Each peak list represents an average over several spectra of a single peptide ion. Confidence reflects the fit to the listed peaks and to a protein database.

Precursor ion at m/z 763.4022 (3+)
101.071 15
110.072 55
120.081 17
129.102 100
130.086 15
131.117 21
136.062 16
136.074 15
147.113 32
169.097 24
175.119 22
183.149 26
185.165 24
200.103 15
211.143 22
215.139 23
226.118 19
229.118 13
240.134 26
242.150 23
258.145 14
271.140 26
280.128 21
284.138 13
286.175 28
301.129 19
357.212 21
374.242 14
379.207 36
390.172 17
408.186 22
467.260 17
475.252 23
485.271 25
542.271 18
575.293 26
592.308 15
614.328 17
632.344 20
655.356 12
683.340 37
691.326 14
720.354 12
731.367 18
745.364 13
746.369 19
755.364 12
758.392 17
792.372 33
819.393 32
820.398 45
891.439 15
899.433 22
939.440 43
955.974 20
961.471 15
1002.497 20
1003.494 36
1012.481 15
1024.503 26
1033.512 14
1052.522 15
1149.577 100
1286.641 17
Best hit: LQHYLIENKPLFTTDAQEK [0.99]
Chemical formula: C104H162N26O32
Protein: Bacteriophage adsorption protein A (nfrA, P31600)
Organism: Escherichia coli
Assignments: imm(Q) (101.071), imm(H) (110.072), imm(F) (120.081), y1-H2O (129.102), y1-NH3 (130.086), imm(Y) (136.074), y1 (147.113), b2 (242.150), y2-H2O (258.145), b3 (379.207), y4 (475.252), int. IENK (485.271), b4 (542.271), y10++ (575.293), b5 (655.356), y6 (691.326), y7 (792.372), y8 (939.440), y9 (1052.522), y10 (1149.577)

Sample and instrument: Biological source: Escherichia coli. How were the ions fragmented? By HCD.